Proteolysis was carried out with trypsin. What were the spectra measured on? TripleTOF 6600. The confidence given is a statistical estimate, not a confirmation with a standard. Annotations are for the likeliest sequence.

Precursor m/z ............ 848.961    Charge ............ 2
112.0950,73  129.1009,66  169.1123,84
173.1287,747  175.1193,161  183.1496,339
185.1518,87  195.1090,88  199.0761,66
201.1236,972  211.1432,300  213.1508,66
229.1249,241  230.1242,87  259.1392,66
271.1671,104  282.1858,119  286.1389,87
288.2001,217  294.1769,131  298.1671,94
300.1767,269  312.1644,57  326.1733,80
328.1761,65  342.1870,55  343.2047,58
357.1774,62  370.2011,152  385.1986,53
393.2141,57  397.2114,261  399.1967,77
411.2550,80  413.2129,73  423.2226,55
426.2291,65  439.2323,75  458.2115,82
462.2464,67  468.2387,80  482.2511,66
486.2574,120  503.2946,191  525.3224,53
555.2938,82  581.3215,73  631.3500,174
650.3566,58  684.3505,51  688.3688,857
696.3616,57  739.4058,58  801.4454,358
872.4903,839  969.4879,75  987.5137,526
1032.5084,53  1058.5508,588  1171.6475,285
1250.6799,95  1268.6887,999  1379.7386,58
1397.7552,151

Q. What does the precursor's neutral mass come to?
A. 1695.907 Da, obtained as 2 × (m/z − 1.00728).

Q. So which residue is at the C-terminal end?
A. Arginine, written R.

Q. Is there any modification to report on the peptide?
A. No, none to report.

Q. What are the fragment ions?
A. 173.1287 is a2 | 175.1193 is y1 | 183.1496 is PL-28 internal | 201.1236 is b2 | 211.1432 is PL internal | 259.1392 is y2-17 | 282.1858 is b3-18 | 357.1774 is DALG internal | 486.2574 is y5-17 | 503.2946 is y5 | 631.3500 is y7 | 688.3688 is y8 | 801.4454 is y9 | 872.4903 is y10 | 987.5137 is y11 | 1058.5508 is y12 | 1171.6475 is y13 | 1250.6799 is y14-18 | 1268.6887 is y14 | 1379.7386 is y15-18 | 1397.7552 is y15

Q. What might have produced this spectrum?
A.
#1 SIVEPLADALGGAVGATR - confident, 99%

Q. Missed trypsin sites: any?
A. No missed cleavages.

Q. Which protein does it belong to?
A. Electron transfer flavoprotein alpha-subunit (Cgl1231, Q8NR33), residues 215 to 232.

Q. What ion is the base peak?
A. The peak at m/z 1268.6887 is y14: the last 14 residues (PLADALGGAVGATR), charge 1+.